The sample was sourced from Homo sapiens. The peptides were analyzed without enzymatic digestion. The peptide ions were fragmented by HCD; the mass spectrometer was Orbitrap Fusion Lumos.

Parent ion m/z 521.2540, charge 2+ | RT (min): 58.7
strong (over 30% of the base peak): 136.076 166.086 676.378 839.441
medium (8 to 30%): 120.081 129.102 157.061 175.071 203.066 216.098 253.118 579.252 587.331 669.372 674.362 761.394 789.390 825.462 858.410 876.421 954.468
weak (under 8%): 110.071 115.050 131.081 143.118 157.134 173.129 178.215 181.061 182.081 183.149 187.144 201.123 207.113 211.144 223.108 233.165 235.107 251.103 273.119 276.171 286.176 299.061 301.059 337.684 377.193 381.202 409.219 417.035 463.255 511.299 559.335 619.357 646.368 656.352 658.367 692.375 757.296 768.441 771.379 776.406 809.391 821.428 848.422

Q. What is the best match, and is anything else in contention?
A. SDYGRPLSF, secure

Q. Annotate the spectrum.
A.
y1	166.086
y2	253.118
y4	463.255
y5	619.357
y6	676.378
y7	839.441
y8	954.468
b2	203.066
b5	579.252
b7	789.390
b8	876.421
y2-H2O	235.107
y6-H2O	658.367
y7-H2O	821.428
b7-H2O	771.379
b8-H2O	858.410
a2	175.071
a7	761.394
a8	848.422
LS-CO internal	173.129
PL-CO internal	183.149
LS internal	201.123
PL internal	211.144
YGR internal	377.193
Imm-F	120.081
Imm-Y	136.076
Further peaks fit a co-eluting peptide: SQGVFLARY [z=2] - y1 182.081, b2 216.098, b3 273.119, y3 409.219, y5 669.372, y6 768.441, y7 825.462